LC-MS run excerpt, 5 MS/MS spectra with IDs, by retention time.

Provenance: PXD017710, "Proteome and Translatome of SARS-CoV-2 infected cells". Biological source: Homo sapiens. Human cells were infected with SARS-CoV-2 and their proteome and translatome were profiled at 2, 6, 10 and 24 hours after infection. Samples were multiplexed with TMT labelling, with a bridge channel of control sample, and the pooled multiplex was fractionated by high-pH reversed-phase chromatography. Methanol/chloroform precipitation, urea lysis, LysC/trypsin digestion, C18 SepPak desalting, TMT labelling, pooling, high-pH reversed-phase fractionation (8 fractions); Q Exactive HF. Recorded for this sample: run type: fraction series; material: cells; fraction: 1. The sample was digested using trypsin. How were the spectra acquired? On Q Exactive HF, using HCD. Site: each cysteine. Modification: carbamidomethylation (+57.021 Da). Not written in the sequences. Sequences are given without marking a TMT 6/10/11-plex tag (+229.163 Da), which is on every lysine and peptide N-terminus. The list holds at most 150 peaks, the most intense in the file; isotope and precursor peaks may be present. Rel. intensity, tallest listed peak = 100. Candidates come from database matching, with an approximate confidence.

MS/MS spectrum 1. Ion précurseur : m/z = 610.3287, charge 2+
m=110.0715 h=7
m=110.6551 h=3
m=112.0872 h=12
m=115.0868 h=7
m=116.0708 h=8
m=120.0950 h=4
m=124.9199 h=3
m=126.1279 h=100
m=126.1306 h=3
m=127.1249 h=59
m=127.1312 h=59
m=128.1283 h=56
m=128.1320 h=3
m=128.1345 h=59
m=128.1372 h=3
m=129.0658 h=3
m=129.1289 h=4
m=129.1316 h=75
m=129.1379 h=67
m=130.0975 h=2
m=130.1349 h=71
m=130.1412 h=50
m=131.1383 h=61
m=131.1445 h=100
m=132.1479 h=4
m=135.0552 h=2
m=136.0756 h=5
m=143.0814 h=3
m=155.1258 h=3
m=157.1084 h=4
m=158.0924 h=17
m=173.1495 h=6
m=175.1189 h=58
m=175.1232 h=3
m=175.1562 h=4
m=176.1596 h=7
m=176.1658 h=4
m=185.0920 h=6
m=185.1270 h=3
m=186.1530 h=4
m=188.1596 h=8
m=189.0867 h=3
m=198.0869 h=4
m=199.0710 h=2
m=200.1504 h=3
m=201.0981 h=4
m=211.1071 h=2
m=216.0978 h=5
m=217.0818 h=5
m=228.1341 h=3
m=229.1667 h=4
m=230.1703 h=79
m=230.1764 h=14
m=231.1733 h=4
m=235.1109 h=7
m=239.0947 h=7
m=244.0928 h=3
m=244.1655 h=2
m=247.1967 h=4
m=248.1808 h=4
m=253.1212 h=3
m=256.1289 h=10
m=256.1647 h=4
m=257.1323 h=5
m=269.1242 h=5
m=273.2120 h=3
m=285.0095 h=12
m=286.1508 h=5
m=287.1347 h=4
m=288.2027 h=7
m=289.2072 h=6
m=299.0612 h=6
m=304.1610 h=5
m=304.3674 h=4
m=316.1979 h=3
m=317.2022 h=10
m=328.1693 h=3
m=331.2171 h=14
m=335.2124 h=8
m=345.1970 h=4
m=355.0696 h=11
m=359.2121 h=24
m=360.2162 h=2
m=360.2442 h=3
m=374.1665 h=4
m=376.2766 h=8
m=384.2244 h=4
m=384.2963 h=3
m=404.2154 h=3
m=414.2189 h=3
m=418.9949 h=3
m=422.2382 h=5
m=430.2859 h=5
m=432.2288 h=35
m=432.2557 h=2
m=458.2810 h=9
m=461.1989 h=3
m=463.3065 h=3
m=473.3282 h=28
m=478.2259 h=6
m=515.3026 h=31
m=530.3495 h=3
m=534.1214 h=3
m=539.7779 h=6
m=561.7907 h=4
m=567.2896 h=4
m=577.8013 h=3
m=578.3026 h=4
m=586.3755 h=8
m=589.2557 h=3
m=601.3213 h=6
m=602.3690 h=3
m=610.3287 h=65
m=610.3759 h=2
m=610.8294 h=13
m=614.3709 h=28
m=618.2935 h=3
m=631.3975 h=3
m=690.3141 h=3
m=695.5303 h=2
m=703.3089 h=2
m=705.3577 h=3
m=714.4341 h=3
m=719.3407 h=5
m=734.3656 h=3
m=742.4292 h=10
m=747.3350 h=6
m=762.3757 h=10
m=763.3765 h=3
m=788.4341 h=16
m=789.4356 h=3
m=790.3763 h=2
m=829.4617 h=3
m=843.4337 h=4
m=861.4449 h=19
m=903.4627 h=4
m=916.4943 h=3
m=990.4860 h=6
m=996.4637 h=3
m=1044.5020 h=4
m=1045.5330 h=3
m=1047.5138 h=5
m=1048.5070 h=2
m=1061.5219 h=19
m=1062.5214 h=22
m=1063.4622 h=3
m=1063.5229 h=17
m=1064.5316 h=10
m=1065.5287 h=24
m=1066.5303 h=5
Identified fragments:
131.1445 reporter ion
126.1279 reporter ion
230.1703 cleaved tag
129.1316 reporter ion
130.1349 reporter ion
129.1379 reporter ion
610.3287 prec++
131.1383 reporter ion
127.1249 reporter ion
128.1345 reporter ion
127.1312 reporter ion
175.1189 y1
128.1283 reporter ion
130.1412 reporter ion
515.3026 b3
614.3709 b4
359.2121 b1
861.4449 y8
158.0924 y1-NH3
331.2171 a1
610.8294 prec++ isotope
112.0872 imm. R-NH3
762.3757 y7
742.4292 b5
458.2810 b2
586.3755 a4
601.3213 prec-H2O++
478.2259 y4
430.2859 a2
304.1610 y2
286.1508 y2-H2O
157.1084 y1-H2O
129.1289 reporter ion
132.1479 reporter ion isotope
256.1647 int(VGV)
843.4337 y8-H2O
374.1665 y3-NH3
384.2244 int(VGVQ)
287.1347 y2-NH3
231.1733 cleaved tag isotope
461.1989 y4-NH3
128.1320 reporter ion
916.4943 b7
714.4341 a5
829.4617 b6
1045.5330 b8
128.1372 reporter ion
763.3765 y7 isotope
126.1306 reporter ion
705.3577 y6
589.2557 y5-NH3
360.2162 b1 isotope
Leading candidate: EVGVQSSER
Confidence: very strong

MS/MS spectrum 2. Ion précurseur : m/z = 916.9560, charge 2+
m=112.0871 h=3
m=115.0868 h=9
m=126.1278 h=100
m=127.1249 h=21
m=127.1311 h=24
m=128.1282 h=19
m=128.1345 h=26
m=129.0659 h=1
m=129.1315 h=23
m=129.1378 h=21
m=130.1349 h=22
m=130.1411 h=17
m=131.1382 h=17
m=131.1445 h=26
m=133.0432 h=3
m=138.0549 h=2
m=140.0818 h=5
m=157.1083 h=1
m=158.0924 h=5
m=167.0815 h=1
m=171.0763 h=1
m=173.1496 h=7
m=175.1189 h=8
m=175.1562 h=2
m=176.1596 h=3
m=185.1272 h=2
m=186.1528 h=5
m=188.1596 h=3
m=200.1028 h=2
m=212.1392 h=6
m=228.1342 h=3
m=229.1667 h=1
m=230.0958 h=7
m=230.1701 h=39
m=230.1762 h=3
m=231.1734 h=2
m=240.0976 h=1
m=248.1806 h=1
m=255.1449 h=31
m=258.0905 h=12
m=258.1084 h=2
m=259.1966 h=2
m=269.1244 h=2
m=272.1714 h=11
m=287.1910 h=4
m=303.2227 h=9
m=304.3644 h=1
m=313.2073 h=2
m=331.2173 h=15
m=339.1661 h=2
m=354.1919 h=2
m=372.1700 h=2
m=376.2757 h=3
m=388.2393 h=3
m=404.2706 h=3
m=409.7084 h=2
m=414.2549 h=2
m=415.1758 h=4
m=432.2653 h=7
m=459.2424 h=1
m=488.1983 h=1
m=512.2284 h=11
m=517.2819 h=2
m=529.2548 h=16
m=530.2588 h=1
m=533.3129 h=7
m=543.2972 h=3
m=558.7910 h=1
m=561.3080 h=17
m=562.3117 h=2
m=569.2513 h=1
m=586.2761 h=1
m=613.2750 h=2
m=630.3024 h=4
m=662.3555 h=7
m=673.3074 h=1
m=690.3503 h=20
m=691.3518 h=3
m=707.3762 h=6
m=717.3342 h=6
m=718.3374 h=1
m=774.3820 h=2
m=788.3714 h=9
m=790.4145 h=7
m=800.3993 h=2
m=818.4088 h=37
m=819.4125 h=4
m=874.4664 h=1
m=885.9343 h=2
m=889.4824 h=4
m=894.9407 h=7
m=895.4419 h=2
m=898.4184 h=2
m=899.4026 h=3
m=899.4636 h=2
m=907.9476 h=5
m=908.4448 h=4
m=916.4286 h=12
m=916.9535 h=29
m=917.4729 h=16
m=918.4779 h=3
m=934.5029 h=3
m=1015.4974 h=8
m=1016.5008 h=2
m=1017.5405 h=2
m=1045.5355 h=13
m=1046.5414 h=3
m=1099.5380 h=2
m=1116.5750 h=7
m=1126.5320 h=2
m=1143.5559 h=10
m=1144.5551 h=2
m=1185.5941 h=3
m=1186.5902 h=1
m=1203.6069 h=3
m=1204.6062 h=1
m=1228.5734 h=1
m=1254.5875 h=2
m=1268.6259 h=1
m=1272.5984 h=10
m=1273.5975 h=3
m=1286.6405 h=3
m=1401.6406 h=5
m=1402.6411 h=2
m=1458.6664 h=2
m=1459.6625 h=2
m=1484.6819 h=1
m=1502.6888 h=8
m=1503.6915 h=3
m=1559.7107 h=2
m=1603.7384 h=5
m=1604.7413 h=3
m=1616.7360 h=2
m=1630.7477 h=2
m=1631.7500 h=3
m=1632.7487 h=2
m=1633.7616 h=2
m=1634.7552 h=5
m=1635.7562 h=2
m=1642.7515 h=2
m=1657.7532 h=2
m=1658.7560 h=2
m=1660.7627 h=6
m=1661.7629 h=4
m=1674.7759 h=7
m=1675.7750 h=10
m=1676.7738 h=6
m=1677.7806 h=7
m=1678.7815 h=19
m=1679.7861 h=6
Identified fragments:
126.1278 reporter ion
230.1701 cleaved tag
818.4088 b5
255.1449 y2-NH3
916.9535 prec++
131.1445 reporter ion
128.1345 reporter ion
127.1311 reporter ion
129.1315 reporter ion
130.1349 reporter ion
127.1249 reporter ion
129.1378 reporter ion
690.3503 b4
128.1282 reporter ion
131.1382 reporter ion
561.3080 b3
130.1411 reporter ion
529.2548 y4
331.2173 b1
1045.5355 b7
258.0905 int(PC)
512.2284 y4-NH3
272.1714 y2
1143.5559 y10
1272.5984 y11
303.2227 a1
788.3714 y7
175.1189 y1
1015.4974 y9
1502.6888 y13
790.4145 a5
662.3555 a4
1116.5750 b8
230.0958 int(PC-CO)
533.3129 a3
432.2653 b2
717.3342 y6
907.9476 prec-H2O++
1401.6406 y12
158.0924 y1-NH3
630.3024 y5
908.4448 prec-H2O++ isotope
415.1758 y3-NH3
819.4125 b5 isotope
404.2706 a2
1273.5975 y11 isotope
1203.6069 b9
1286.6405 b10-H2O
1046.5414 b7 isotope
1185.5941 b9-H2O
691.3518 b4 isotope
112.0871 imm. R-NH3
133.0432 imm. C(cam)
1503.6915 y13 isotope
543.2972 b3-H2O
228.1342 int(QV)
899.4026 y8-NH3
1016.5008 y9 isotope
414.2549 b2-H2O
898.4184 y8-H2O
1099.5380 b8-NH3
231.1734 cleaved tag isotope
613.2750 y5-NH3
899.4636 b6-H2O
562.3117 b3 isotope
1017.5405 a7
1402.6411 y12 isotope
1254.5875 y11-H2O
800.3993 b5-H2O
200.1028 int(QA)
1126.5320 y10-NH3
1144.5551 y10 isotope
258.1084 int(EQ)
157.1083 y1-H2O
718.3374 y6 isotope
1186.5902 b9-H2O isotope
530.2588 y4 isotope
488.1983 int(TEEQ)
1204.6062 b9 isotope
240.0976 int(EQ-H2O)
1484.6819 y13-H2O
Leading candidate: TTEEQVQASTPCPR
Confidence: very strong

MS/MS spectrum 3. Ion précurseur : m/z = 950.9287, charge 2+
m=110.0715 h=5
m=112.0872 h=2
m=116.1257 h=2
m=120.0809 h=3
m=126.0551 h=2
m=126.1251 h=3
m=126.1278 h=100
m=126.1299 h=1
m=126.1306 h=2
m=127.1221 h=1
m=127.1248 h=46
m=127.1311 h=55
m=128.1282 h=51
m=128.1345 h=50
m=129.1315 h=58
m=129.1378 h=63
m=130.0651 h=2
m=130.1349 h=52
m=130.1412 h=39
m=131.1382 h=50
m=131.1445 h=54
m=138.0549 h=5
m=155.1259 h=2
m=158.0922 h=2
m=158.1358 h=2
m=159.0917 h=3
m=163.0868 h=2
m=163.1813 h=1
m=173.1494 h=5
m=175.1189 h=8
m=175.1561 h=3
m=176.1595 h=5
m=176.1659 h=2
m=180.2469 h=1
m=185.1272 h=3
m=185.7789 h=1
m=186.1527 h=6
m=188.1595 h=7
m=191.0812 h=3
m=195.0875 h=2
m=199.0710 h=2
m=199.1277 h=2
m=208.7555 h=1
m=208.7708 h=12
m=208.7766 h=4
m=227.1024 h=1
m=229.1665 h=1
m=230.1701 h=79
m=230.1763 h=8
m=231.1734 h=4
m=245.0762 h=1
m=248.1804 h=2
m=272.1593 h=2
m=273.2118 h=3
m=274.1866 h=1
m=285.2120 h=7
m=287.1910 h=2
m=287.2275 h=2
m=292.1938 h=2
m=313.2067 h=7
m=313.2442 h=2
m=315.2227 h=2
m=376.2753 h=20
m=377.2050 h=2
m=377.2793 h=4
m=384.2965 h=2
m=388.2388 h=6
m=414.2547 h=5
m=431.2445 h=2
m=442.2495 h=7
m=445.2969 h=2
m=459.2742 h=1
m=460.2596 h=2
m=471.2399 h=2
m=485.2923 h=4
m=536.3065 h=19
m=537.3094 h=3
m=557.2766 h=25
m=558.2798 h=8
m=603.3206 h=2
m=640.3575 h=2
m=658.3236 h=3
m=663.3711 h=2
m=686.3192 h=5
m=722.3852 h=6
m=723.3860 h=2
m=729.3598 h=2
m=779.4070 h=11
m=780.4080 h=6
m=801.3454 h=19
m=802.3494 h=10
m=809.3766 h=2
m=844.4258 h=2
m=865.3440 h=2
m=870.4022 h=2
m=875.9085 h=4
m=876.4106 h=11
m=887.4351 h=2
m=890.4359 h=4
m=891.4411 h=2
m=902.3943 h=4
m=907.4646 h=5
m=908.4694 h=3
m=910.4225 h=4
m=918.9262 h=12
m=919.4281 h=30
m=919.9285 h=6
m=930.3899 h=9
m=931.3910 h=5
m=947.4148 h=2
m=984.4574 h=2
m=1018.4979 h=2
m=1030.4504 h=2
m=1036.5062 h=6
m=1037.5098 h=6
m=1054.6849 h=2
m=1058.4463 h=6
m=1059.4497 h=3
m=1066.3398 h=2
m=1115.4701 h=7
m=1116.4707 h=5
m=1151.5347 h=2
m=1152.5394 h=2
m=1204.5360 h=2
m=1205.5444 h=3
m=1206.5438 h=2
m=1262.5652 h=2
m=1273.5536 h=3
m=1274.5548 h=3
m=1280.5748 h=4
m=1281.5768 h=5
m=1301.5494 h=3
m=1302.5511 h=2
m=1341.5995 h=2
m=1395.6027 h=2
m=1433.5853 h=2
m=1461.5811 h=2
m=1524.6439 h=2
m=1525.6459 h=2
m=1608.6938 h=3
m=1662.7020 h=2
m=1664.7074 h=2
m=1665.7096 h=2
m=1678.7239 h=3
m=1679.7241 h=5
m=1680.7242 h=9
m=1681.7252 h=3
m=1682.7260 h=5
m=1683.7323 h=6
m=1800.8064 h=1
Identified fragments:
126.1278 reporter ion
230.1701 cleaved tag
129.1378 reporter ion
129.1315 reporter ion
127.1311 reporter ion
131.1445 reporter ion
130.1349 reporter ion
128.1282 reporter ion
128.1345 reporter ion
131.1382 reporter ion
127.1248 reporter ion
130.1412 reporter ion
557.2766 b3-CH4SO
376.2753 y1
801.3454 b5-CH4SO
536.3065 y2
918.9262 prec-CH4SO++
779.4070 y4
802.3494 b5-CH4SO isotope
930.3899 b6-CH4SO
558.2798 b3-CH4SO isotope
442.2495 b2-CH4SO
1115.4701 b8-CH4SO
1058.4463 b7-CH4SO
722.3852 y3
1037.5098 y6 isotope
1036.5062 y6
780.4080 y4 isotope
686.3192 b4-CH4SO
1281.5768 y8 isotope
907.4646 y5
1116.4707 b8-CH4SO isotope
931.3910 b6-CH4SO isotope
890.4359 y5-NH3
377.2793 y1 isotope
231.1734 cleaved tag isotope
1280.5748 y8
537.3094 y2 isotope
1059.4497 b7-CH4SO isotope
159.0917 imm. W
908.4694 y5 isotope
126.1251 reporter ion
1301.5494 b9-CH4SO
723.3860 y3 isotope
1525.6459 y10 isotope
1152.5394 y7 isotope
1524.6439 y10
126.1306 reporter ion
1262.5652 y8-H2O
1151.5347 y7
1395.6027 y9
891.4411 y5-NH3 isotope
1018.4979 y6-H2O
1302.5511 b9-CH4SO isotope
377.2050 b1
1461.5811 b10-CH4SO
865.3440 b5
126.1299 reporter ion
127.1221 reporter ion
Leading candidate: M(ox)EDEDEQGWCK
Confidence: very strong

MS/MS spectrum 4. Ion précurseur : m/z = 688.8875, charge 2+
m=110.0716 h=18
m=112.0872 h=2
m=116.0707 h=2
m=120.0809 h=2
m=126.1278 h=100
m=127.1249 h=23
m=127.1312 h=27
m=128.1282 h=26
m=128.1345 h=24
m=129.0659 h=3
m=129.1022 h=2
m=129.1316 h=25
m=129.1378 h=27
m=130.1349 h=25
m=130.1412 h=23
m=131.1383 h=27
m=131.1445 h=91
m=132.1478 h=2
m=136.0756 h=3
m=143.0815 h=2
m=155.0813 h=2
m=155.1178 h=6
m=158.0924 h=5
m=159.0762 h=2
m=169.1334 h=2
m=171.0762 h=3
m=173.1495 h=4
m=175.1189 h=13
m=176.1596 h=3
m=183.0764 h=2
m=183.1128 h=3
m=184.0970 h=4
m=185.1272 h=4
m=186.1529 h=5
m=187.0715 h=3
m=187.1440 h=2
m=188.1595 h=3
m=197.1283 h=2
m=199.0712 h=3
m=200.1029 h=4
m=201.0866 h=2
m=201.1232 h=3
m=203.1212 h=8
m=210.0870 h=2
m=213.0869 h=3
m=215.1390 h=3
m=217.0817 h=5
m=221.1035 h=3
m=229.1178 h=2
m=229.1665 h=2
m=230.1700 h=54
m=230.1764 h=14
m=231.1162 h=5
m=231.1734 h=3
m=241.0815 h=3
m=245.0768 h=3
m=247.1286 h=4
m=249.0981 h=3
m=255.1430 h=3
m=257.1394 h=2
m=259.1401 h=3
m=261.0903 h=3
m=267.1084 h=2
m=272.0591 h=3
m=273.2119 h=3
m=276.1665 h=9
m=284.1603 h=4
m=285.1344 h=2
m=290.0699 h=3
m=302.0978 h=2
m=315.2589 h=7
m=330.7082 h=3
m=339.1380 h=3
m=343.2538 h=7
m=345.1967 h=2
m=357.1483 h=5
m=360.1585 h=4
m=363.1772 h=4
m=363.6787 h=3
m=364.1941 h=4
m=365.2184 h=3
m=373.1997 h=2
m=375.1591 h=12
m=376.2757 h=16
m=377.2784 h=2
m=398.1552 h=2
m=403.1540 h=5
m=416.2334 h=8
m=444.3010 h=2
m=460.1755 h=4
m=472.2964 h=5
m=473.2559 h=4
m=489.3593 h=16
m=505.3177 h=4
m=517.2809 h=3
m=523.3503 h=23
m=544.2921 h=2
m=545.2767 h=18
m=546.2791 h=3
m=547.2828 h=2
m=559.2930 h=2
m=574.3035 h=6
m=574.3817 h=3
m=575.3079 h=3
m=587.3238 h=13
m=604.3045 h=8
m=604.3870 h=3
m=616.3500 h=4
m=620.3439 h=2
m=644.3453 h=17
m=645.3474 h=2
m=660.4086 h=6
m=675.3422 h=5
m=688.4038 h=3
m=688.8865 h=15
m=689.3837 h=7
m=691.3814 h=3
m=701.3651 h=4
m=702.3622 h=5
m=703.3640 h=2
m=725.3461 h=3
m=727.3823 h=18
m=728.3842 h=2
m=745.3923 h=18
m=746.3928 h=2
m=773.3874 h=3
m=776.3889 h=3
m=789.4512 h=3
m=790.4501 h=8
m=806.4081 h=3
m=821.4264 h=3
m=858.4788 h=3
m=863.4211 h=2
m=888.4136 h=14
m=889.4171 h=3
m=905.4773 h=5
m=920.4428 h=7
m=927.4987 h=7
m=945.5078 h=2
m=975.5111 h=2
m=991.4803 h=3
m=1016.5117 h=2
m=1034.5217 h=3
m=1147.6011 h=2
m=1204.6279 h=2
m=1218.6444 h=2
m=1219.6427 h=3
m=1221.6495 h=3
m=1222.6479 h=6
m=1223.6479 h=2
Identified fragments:
126.1278 reporter ion
131.1445 reporter ion
230.1700 cleaved tag
127.1312 reporter ion
131.1383 reporter ion
129.1378 reporter ion
128.1282 reporter ion
129.1316 reporter ion
130.1349 reporter ion
128.1345 reporter ion
130.1412 reporter ion
127.1249 reporter ion
644.3453 b4
489.3593 y2
376.2757 y1
688.8865 prec++
888.4136 b6
587.3238 b3
790.4501 y5
315.2589 a1
343.2538 b1
689.3837 prec++ isotope
905.4773 y6
472.2964 b2
616.3500 a4
1034.5217 y7
773.3874 b5
889.4171 b6 isotope
231.1734 cleaved tag isotope
604.3870 y3
444.3010 a2
302.0978 int(EDG)
377.2784 y1 isotope
132.1478 reporter ion isotope
645.3474 b4 isotope
1016.5117 y7-H2O
Leading candidate: IEDGEDLK
Confidence: very strong
Probably mixed in: ADEVTLSEAGSTAGAAETR (3+), giving y1 175.1189, y2 276.1665, b2 416.2334, b3 545.2767, y5 547.2828, y6 604.3045, y7 675.3422, b5 745.3923, y8 776.3889, b6 858.4788, y9 863.4211, y10 920.4428, b7 945.5078, y11 991.4803

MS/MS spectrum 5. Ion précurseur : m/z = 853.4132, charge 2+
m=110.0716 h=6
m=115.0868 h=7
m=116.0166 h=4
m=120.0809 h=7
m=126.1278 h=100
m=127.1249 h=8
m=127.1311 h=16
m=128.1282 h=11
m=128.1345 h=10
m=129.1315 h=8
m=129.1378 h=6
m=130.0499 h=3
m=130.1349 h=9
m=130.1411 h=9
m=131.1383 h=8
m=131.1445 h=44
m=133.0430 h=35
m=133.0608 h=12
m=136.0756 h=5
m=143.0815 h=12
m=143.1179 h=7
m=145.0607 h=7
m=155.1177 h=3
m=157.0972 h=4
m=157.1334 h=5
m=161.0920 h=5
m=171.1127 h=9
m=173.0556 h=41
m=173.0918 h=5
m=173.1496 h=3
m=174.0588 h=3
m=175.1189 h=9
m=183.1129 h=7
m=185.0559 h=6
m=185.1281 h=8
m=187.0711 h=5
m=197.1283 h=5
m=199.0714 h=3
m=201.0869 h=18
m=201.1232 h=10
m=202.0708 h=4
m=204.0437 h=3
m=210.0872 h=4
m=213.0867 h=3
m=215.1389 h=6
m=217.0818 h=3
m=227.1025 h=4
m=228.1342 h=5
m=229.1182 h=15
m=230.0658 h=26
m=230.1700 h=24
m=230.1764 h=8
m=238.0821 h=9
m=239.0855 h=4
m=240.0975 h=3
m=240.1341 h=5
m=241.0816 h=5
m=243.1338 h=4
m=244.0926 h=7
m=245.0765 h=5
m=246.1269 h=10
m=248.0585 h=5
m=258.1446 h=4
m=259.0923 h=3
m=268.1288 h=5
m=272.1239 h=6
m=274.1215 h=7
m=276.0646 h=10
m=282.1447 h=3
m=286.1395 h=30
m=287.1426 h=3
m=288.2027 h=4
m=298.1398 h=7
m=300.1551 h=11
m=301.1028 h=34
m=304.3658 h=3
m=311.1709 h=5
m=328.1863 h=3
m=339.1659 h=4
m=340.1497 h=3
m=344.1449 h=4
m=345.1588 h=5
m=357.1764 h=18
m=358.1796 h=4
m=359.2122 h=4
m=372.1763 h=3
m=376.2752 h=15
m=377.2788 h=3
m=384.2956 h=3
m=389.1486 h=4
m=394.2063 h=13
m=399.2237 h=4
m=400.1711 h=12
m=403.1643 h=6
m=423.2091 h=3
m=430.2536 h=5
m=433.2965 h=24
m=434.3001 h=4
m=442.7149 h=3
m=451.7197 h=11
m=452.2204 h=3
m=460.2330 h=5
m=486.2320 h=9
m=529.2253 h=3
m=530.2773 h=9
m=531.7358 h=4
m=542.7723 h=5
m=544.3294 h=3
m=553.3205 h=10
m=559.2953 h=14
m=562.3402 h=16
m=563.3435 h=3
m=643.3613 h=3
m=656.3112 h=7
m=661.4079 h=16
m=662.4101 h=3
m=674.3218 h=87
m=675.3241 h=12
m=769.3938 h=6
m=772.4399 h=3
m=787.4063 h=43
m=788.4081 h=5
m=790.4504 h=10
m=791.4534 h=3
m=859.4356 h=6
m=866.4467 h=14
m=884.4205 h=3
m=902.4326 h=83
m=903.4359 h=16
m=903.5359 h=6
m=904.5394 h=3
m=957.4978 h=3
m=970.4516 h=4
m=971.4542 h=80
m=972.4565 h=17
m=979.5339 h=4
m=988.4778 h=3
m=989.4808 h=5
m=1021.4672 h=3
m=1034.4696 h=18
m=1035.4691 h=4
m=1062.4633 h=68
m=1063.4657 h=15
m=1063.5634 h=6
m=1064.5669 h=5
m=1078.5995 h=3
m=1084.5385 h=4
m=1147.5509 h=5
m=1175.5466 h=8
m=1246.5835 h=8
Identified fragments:
126.1278 reporter ion
674.3218 b4
902.4326 b6
1062.4633 b7
131.1445 reporter ion
787.4063 b5
133.0430 imm. C(cam)
230.1700 cleaved tag
1034.4696 a7
127.1311 reporter ion
903.4359 b6 isotope
1063.4657 b7 isotope
559.2953 b3
675.3241 b4 isotope
143.0815 y2-H2O
128.1282 reporter ion
300.1551 int(AEV)
128.1345 reporter ion
130.1349 reporter ion
130.1411 reporter ion
131.1383 reporter ion
1175.5466 b8
129.1315 reporter ion
127.1249 reporter ion
1246.5835 b9
656.3112 b4-H2O
129.1378 reporter ion
769.3938 b5-H2O
272.1239 int(AAE)
1147.5509 a8
430.2536 b2
345.1588 int(CLA)
161.0920 y2
788.4081 b5 isotope
359.2122 b1
344.1449 int(DLD)
1035.4691 a7 isotope
389.1486 int(LDC)
884.4205 b6-H2O
282.1447 int(AEV-H2O)
Leading candidate: EAEDLDCLAAEVAA
Confidence: very strong